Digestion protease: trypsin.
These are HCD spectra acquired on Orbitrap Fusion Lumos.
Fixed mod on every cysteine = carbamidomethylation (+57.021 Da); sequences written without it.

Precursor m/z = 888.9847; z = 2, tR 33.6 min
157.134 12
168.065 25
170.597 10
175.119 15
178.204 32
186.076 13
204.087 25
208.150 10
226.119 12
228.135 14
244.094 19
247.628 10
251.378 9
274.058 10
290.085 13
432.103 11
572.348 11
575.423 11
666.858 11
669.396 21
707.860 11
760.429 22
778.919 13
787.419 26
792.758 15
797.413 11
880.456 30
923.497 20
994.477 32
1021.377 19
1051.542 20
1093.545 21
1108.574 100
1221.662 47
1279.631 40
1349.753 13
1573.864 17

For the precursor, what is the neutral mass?
The neutral mass is 1775.955 Da, from (m/z − 1.00728) × 2.

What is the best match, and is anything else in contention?
AINEKLGQYTSPTAKR (confidence 99%)

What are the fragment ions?
175.119 = y1 | 572.348 = y5 | 760.429 = y7 | 923.497 = y8 | 1051.542 = y9 | 1108.574 = y10 | 1221.662 = y11 | 1349.753 = y12 | 669.396 = b6 | 666.858 = y12-NH3++ | 157.134 = a2 | 880.456 = parent-NH3++ | 228.135 = IN internal | 244.094 = NE internal

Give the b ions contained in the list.
b6.